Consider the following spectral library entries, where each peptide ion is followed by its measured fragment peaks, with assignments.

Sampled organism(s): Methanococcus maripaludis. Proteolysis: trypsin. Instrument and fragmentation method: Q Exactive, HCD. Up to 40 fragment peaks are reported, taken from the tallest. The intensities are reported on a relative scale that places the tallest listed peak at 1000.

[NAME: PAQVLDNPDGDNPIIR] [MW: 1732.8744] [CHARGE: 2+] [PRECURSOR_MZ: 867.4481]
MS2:
pk 141.103 89 a2
pk 143.118 155
pk 169.098 140 b2
pk 171.113 120
pk 175.120 178 y1
pk 200.104 61 internal-AQ
pk 200.140 67 internal-QV-CO
pk 228.135 88 internal-QV
pk 232.141 408
pk 269.161 74 a3
pk 286.141 83
pk 297.157 1000 b3
pk 302.099 178
pk 347.168 149
pk 355.162 69
pk 368.230 163 a4
pk 373.137 66
pk 396.225 412 b4
pk 401.168 110
pk 444.210 76
pk 472.205 153
pk 476.211 77
pk 481.315 102 y4-NH3
pk 498.341 153 y4
pk 509.310 123 b5
pk 612.385 383 y5
pk 624.337 184 b6
pk 738.381 61 b7
pk 784.433 421 y7
pk 899.461 85 y8
pk 907.396 401
pk 996.513 930 y9
pk 1006.464 389
pk 1105.535 81
pk 1110.556 440 y10
pk 1162.555 581
pk 1225.584 483 y11
pk 1261.624 216
pk 1338.669 462 y12
pk 1437.737 194 y13
Confidence: very strong